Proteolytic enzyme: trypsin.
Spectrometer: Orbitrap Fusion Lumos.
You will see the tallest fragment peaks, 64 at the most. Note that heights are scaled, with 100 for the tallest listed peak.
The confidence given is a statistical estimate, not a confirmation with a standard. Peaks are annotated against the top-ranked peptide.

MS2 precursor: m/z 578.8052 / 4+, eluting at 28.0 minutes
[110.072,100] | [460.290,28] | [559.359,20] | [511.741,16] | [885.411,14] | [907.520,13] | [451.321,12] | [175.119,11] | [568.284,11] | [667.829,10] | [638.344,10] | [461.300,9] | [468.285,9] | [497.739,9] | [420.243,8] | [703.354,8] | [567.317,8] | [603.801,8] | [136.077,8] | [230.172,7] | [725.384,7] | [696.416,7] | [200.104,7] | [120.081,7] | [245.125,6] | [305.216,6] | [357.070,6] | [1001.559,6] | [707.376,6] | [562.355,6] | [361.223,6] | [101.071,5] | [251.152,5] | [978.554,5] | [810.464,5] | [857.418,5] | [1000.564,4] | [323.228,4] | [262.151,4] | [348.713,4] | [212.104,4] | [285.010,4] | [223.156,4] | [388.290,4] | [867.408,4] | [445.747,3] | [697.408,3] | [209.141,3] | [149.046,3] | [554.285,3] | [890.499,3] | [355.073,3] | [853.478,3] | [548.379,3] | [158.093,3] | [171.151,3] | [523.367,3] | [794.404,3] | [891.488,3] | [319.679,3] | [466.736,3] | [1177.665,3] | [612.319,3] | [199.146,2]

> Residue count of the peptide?
18 residues long.

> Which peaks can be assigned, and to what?
m/z 175.119: y1 +R
m/z 262.151: y2 +S
m/z 361.223: y3 +V
m/z 460.290: y4 +V
m/z 559.359: y5 +V
m/z 696.416: y6 +H
m/z 348.713: y6(2+)
m/z 810.464: y7 +N
m/z 907.520: y8 +P
m/z 978.554: y9 +A
m/z 1177.665: y11 +AQ
m/z 794.404: y14(2+) +C(+57.02)HL
m/z 420.243: b1 +(+304.21)-D
m/z 567.317: b2 +F
m/z 638.344: b3 +A
m/z 725.384: b4 +S
m/z 885.411: b5 +C(+57.02)
m/z 511.741: b6(2+) +H
m/z 568.284: b7(2+) +L
m/z 603.801: b8(2+) +A
m/z 667.829: b9(2+) +Q
m/z 703.354: b10(2+) +A
m/z 158.093: y1-NH3
m/z 245.125: y2-NH3
m/z 890.499: y8-NH3
m/z 445.747: y8-NH3(2+)
m/z 707.376: b4-H2O
m/z 867.408: b5-H2O
m/z 857.418: a5
m/z 171.151: internal VV-CO
m/z 199.146: internal VV
m/z 200.104: internal AQ
m/z 212.104: internal PN
m/z 223.156: internal HL-CO
m/z 251.152: internal HL
m/z 101.071: imm. Q
m/z 110.072: imm. H
m/z 120.081: imm. F
m/z 305.216: whole tag

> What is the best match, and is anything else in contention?
(+304.21)-DFASC(+57.02)HLAQAPNHVVVSR
Match probability: 0.99
Could also be: none in contention